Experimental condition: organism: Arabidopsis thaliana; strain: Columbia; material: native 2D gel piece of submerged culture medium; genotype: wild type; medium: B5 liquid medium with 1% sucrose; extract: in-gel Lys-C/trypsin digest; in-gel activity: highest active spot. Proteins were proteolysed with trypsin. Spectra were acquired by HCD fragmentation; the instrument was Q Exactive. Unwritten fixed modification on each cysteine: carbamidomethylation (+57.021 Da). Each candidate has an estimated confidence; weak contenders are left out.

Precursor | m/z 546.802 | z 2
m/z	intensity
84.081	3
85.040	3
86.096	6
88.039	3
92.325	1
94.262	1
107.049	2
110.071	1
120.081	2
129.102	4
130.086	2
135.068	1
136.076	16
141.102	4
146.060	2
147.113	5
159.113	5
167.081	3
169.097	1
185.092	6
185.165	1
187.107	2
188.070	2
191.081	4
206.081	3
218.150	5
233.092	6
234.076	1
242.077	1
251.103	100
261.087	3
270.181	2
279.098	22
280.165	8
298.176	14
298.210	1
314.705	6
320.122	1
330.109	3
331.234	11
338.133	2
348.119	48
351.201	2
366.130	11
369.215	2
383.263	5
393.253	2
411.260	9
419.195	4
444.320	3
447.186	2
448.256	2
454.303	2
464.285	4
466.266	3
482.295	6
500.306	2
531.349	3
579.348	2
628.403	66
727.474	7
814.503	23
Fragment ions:
147.113 → y1 +K
218.150 → y2 +A
331.234 → y3 +L
444.320 → y4 +I
531.349 → y5 +S
628.403 → y6 +P
314.705 → y6(2+)
727.474 → y7 +V
814.503 → y8 +S
279.098 → b2 +DY
366.130 → b3 +S
129.102 → y1-18
130.086 → y1-17
261.087 → b2-18
348.119 → b3-18
447.186 → b4-18
88.039 → a1
251.103 → a2
338.133 → a3
159.113 → int SV-28
167.081 → int PS-18
169.097 → int SV-18
185.092 → int PS
187.107 → int SV
280.165 → int PSI-18
298.176 → int PSI
411.260 → int PSIL
482.295 → int PSILA
84.081 → imm. K-17
86.096 → imm. L/I
136.076 → imm. Y
Rank 1: DYSVPSILAK, probability 0.99
Elemental formula: C50H81N11O16 | Calculated monoisotopic mass: 1091.5863 Da | Intensity explained: 85% | Cleavages seen: 8 of 9 | Neutral mass: 1091.589 Da